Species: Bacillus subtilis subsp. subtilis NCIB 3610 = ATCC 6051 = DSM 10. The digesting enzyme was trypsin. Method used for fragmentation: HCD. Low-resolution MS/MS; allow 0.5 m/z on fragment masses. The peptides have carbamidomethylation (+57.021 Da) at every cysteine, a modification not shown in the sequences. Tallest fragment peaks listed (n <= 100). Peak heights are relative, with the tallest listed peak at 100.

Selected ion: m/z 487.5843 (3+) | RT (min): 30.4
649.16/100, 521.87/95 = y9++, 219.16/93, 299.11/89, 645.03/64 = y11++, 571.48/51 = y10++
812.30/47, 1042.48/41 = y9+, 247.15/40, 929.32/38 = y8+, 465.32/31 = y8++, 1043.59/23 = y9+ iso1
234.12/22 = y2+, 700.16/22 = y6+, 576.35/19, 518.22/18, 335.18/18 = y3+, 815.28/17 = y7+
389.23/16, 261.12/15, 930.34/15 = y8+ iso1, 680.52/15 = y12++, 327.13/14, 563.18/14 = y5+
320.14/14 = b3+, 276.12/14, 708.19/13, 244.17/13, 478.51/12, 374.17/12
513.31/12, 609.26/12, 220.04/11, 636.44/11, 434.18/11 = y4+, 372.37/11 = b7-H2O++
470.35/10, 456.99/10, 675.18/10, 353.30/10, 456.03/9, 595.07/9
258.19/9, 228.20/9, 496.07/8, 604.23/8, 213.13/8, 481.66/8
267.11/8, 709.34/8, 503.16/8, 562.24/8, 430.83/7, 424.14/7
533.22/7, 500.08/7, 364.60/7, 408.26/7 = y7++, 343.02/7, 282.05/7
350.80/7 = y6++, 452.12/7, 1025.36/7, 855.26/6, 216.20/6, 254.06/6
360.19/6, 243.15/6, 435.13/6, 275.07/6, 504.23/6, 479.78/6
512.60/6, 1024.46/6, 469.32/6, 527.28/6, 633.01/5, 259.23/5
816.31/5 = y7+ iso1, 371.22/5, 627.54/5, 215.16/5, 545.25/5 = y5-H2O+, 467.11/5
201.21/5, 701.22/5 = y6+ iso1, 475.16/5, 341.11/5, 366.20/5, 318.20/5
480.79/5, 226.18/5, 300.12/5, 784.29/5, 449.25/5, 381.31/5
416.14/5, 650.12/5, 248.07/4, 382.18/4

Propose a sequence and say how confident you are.
TAFVLNDHEVTSK
P(correct): 99%

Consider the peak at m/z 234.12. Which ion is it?
m/z 234.12 is labelled y2+, which refers to the last 2 residues (SK), charge 1+.

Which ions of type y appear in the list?
y2, y3, y4, y5, y6, y7, y8, y9, y10, y11 and y12.

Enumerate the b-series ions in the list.
b3.